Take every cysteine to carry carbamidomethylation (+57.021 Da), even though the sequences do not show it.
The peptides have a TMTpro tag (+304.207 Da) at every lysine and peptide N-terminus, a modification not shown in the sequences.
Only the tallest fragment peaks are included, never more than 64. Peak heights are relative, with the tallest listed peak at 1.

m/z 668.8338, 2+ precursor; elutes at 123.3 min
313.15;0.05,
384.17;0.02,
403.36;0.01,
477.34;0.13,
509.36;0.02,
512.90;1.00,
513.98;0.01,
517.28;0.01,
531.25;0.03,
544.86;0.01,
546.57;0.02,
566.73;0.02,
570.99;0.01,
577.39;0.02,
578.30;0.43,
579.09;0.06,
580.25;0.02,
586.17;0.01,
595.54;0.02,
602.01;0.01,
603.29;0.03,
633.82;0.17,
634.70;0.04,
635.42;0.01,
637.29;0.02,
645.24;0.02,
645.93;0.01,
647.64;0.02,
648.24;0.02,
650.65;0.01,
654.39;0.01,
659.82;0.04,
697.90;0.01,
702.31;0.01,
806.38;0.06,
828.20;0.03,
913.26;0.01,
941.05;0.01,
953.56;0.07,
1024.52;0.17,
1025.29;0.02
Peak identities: y2 = 313.15; y4 = 531.25; a3 = 578.30; parent-H2O++ = 659.82; b5 = 806.38; b6 = 953.56; b7 = 1024.52
Interpretation: GFPAEFAMY 99%
Modifications: only the fixed ones | Formula: C58[13C]7H90N10[15N]2O16S | Theoretical neutral mass: 1335.6494 Da | Mass error: +2.7 ppm | Bonds covered: 3 of 8 | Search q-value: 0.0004 | Species: Mus musculus | Precursor neutral mass: 1335.653 Da | Cleavage: one end was not made by the enzyme

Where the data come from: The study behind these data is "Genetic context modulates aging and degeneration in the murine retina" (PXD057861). The specimen is from Mus musculus. Proteolysis: trypsin. Spectra from Orbitrap Eclipse, fragmentation method CID. MS2 resolution: low (0.5 m/z tolerance).